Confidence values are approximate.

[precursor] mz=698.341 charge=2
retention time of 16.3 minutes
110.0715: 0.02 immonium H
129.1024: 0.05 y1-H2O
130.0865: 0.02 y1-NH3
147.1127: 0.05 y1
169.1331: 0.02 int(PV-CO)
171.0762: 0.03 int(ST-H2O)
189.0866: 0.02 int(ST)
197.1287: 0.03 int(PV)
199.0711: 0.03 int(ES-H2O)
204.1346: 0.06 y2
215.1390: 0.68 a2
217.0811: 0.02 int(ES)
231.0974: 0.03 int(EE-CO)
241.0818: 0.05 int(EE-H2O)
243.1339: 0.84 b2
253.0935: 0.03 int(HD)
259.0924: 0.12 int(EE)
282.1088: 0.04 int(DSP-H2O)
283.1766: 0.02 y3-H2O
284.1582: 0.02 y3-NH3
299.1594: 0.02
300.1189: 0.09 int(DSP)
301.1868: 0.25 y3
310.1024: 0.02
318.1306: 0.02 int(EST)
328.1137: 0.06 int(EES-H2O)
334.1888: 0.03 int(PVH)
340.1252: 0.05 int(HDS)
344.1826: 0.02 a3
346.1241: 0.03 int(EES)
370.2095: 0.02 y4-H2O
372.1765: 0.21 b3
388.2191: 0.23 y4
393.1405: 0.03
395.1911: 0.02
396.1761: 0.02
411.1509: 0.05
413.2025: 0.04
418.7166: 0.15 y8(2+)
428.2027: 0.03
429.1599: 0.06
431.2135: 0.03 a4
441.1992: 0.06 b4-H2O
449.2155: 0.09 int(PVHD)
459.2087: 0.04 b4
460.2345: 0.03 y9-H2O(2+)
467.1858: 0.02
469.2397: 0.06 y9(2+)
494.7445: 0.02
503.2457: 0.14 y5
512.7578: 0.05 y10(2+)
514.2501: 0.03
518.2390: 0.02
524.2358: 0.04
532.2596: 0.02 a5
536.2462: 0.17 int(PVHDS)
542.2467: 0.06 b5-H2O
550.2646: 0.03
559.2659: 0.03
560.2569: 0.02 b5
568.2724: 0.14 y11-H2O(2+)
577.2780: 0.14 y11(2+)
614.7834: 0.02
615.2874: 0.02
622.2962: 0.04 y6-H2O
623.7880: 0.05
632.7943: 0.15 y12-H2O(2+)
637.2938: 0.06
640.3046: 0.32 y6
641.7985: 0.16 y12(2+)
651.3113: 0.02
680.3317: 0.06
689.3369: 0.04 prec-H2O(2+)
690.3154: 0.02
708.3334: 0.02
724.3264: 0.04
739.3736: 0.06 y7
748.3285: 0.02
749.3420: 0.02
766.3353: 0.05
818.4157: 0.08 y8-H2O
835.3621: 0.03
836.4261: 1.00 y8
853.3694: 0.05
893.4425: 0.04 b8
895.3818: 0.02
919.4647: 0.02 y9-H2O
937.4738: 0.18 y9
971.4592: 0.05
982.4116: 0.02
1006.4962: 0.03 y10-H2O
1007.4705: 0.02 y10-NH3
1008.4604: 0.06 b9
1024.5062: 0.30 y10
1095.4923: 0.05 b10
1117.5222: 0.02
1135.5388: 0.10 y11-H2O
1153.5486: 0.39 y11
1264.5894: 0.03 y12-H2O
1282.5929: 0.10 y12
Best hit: IEESTPVHDSPGK
Certainty: 99%
Lower-ranked matches: n/a
Mods: none | Calculated monoisotopic mass: 1394.6678 Da | Share of listed intensity explained: 88% | Cleavages seen: 12 of 12 | Stretches of unproven order: none

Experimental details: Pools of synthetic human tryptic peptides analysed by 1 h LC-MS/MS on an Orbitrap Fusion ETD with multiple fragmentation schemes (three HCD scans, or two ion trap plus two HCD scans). Precursors were fragmented using HCD. Material: synthetic peptides.